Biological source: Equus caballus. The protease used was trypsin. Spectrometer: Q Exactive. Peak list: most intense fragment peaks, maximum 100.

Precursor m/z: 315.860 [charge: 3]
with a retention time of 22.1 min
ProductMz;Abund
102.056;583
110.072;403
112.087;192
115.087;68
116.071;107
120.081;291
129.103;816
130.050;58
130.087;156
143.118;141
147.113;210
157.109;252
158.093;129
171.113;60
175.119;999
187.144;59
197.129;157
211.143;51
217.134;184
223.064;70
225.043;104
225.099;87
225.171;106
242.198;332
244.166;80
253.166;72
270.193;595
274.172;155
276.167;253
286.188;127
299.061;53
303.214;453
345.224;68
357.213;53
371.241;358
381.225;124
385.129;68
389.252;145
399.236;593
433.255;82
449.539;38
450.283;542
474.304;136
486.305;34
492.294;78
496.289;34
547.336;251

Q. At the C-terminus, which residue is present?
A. Arginine, symbol R.

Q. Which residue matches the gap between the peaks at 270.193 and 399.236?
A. The spacing comes out at 129.043. That corresponds to glutamate (E), residue mass 129.043.

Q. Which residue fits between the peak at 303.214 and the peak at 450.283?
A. Subtraction gives 147.069, which matches the residue mass of phenylalanine (F) (147.068).

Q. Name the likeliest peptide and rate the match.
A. RLEPFKR, probability 99%

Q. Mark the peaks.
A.
m/z 175.119: y1
m/z 303.214: y2
m/z 450.283: y3
m/z 547.336: y4
m/z 274.172: y4²⁺
m/z 270.193: b2
m/z 399.236: b3
m/z 496.289: b4
m/z 157.109: y1-H2O
m/z 158.093: y1-NH3
m/z 286.188: y2-NH3
m/z 433.255: y3-NH3
m/z 217.134: y3-NH3²⁺
m/z 253.166: b2-NH3
m/z 381.225: b3-H2O
m/z 242.198: a2
m/z 371.241: a3
m/z 102.056: imm E
m/z 112.087: imm R-NH3
m/z 120.081: imm F

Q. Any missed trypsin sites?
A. The enzyme failed to cut after R1 and K6, giving a count of 2.

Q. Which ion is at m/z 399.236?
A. The signal at m/z 399.236 corresponds to b3, namely the first 3 residues (RLE), charge 1+.

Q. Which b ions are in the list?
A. b2, b3 and b4.